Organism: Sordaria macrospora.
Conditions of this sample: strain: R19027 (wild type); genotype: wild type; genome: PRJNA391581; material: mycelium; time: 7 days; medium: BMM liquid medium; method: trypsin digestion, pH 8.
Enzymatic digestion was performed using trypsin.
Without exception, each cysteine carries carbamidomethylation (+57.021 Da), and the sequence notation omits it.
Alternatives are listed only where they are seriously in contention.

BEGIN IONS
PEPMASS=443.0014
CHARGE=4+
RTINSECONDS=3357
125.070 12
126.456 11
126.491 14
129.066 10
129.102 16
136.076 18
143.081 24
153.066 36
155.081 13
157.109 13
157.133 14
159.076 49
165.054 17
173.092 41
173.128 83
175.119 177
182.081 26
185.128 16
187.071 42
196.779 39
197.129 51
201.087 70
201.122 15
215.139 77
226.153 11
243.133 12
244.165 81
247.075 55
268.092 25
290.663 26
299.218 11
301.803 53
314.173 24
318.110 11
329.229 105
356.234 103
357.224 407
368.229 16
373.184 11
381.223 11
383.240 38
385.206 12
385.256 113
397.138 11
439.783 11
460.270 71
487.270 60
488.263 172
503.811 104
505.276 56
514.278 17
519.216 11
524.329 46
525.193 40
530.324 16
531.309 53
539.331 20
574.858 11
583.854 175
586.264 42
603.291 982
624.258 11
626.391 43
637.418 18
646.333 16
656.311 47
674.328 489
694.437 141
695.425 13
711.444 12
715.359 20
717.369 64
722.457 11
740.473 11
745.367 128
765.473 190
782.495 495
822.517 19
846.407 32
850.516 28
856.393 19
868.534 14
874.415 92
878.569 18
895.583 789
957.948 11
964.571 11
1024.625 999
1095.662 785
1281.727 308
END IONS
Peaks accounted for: 175.119 y1; 385.256 y3; 356.234 y6^2; 782.495 y7; 895.583 y8; 1024.625 y9; 1095.662 y10; 583.854 y11^2; 1281.727 y12; 357.224 b3; 488.263 b4; 603.291 b5; 674.328 b6; 745.367 b7; 373.184 b7^2; 874.415 b8; 157.109 y1-H2O; 368.229 y3-NH3; 524.329 y4-NH3; 637.418 y5-NH3; 694.437 y6-NH3; 765.473 y7-NH3; 383.240 y7-NH3^2; 439.783 y8-NH3^2; 503.811 y9-H2O^2; 539.331 y10-H2O^2; 586.264 b5-NH3; 656.311 b6-H2O; 856.393 b8-H2O; 329.229 a3; 460.270 a4; 646.333 a6; 717.369 a7; 846.407 a8; 129.066 int. AG; 143.081 int. AA; 157.133 int. IA-CO; 159.076 int. DA-CO; 173.092 int. AE-CO; 173.128 int. SL-CO; 185.128 int. IA; 187.071 int. DA; 201.087 int. AE; 201.122 int. SL; 215.139 int. EI-CO; 243.133 int. EI; 247.075 int. MD; 314.173 int. AEI; 318.110 int. MDA; 385.206 int. AAEI
Peptide: RSLMDAAEIAGLRPLR 99%
Modified residues: none
Chemical formula: C75H133N25O22S
Precursor mass error: -0.7 ppm
Backbone bonds with an ion: 10 of 15
From protein: Heat shock protein Hsp88 (SMACR_01721, A0A8S8ZYJ1)
Protein positions: 153-168
Protein's organism: Sordaria macrospora
Neutral mass: 1767.976 Da